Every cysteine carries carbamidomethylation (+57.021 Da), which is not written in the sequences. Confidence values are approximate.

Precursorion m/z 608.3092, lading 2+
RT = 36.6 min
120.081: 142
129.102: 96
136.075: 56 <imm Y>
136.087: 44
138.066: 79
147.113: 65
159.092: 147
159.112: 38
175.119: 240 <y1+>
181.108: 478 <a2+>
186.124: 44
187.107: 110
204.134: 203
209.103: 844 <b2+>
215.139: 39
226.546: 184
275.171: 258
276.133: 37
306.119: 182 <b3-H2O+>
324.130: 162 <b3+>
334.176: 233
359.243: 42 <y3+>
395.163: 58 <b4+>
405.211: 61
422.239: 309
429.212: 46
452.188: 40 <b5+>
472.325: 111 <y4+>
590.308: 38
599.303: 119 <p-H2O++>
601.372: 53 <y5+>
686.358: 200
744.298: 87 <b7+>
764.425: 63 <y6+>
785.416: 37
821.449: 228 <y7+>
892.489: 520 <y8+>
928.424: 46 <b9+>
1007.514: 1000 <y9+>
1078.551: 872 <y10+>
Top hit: HADAGYEIAIR, 0.99
Monoisotopic mass: 1214.6044 Da
Precursor error: -0.4 ppm
Backbone bonds with an ion: 10 of 10
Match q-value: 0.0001
Organism: Fervidobacterium pennivorans
Order not fixed by the main ion series: none

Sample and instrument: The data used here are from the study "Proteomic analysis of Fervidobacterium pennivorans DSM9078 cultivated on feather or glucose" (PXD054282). Organism of origin: Fervidobacterium pennivorans DSM 9078. Sample details: strain: DSM 9078; genome: CP003260. The protease used was trypsin. The data come from Orbitrap Exploris 480.